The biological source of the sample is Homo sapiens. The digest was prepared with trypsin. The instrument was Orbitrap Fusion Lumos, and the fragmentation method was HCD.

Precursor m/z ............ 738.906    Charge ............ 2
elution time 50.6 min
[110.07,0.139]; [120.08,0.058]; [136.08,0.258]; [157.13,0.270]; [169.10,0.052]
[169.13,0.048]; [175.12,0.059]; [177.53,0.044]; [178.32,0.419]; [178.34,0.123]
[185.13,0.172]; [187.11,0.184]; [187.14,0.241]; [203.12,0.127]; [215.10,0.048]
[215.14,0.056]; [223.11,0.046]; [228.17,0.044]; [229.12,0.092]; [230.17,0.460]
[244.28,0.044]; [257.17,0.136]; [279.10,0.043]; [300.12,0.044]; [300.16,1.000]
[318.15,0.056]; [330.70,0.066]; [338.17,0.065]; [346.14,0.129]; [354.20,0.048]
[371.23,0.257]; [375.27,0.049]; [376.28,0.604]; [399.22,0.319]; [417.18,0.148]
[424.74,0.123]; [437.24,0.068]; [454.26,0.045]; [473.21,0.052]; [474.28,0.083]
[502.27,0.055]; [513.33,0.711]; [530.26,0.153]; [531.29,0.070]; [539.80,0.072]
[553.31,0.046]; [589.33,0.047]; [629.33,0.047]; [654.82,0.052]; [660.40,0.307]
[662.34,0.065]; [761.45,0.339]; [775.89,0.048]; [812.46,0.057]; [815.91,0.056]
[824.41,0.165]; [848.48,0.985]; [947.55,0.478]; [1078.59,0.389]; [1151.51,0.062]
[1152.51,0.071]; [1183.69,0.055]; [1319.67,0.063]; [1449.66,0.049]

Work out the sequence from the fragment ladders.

Precursor m/z 738.906 at 2+ works out to 1475.797 Da neutral mass.

y fragments, read from the C-terminus, starting with one water and one proton (19.018):
y1 376.28: +357.26 = K(+229.16)
y2 513.33: +137.05 = H
y3 660.40: +147.07 = F
y4 761.45: +101.05 = T
y5 848.48: +87.03 = S
y6 947.55: +99.07 = V
y7 1078.59: +131.04 = M
Gap from the last y ion to MH+: 398.21 = an unread stretch

Start at 1.007 (a proton) and follow the b series from the N-terminus:
b2 185.13: +184.12 = a gap that may be A + L/I (this step gives no order)
b3 300.16: +115.03 = D
b4 399.22: +99.06 = V
b5 530.26: +131.04 = M
b6 629.33: +99.07 = V

Result: [184.12 Da]DVMVSTFHK[+229.1629], incomplete where a mass is shown.

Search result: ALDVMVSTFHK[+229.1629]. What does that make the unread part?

184.12 = AL (calculated 184.121)
Whole peptide: calculated 1475.801 Da, measured 1475.797.

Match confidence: 99%
Ions assigned: H immonium (110.07), F immonium (120.08), a2 (157.13), int VS-H2O (169.10), b2 (185.13), int VS (187.11), int DV (215.10), int LD (229.12), intact tag (230.17), b3 (300.16), int MVS (318.15), int DVM (346.14), a4 (371.23), y1 (376.28), b4 (399.22), y5++ (424.74), int STFH (473.21), y6++ (474.28), a5 (502.27), y2 (513.33), b5 (530.26), y7-NH3++ (531.29), y7++ (539.80), b6 (629.33), y3 (660.40), y4 (761.45), y5 (848.48), y6 (947.55), y7 (1078.59)